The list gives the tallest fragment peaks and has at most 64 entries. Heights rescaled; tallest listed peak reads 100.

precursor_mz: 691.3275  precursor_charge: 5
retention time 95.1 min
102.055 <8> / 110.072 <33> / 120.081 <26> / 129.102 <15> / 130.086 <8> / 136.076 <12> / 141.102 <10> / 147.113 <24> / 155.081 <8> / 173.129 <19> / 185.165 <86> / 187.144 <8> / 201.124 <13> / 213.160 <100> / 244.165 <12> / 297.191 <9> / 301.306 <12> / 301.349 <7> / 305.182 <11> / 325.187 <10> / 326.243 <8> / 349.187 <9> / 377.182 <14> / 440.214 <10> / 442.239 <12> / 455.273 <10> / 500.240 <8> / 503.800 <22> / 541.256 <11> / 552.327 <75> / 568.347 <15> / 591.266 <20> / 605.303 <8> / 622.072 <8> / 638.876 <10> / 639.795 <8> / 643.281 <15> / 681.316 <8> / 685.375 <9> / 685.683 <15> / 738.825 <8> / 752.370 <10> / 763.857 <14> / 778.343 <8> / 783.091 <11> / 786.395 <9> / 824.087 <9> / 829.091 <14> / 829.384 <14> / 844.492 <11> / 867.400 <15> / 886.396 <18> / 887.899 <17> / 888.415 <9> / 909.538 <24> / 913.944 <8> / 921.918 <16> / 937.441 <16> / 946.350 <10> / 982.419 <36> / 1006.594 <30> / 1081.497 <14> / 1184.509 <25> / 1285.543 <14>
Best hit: LVIPGGIDTSTHFHQTFMNATCVDDFYHGTK
Confidence in the match: 90%
Modified residues: none | Calculated mass: 3451.5965 Da | Error: +1.3 ppm | Intensity explained: 48% | Bonds covered: 12 of 30 | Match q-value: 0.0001 | Source protein: Dihydropyrimidinase-related protein 5 (Dpysl5, Q9EQF6) | Position in protein: 57-87 | Taxon: Mus musculus | Neutral mass: 3451.601 Da | Stretches of unproven order: L1-V2, P4-A20, G29-T30
Annotated peaks: 110.07 is Imm-H, 120.08 is Imm-F, 129.10 is y1-H2O+, 130.09 is y1-NH3+, 136.08 is Imm-Y, 147.11 is y1+, 155.08 is internal-PG, 185.17 is a2+, 213.16 is b2+, 305.18 is y3+, 325.19 is internal-IPGG, 326.24 is b3+, 377.18 is internal-QTF, 440.21 is internal-PGGID, 442.24 is y4+, 541.26 is y9++, 605.30 is y5+, 643.28 is y11++, 752.37 is y6+, 867.40 is y7+, 982.42 is y8+, 1081.50 is y9+, 1184.51 is y10+, 1285.54 is y11+

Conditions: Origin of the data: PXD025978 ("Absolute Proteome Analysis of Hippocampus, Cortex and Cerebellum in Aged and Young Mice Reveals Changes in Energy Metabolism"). The sample derives from Mus musculus. Recorded for this sample: strain: C57BL/10J; extract: SDS lysate, MED FASP LysC and trypsin digest. For digestion, trypsin was used. MS/MS on Q Exactive HF, fragmentation by HCD.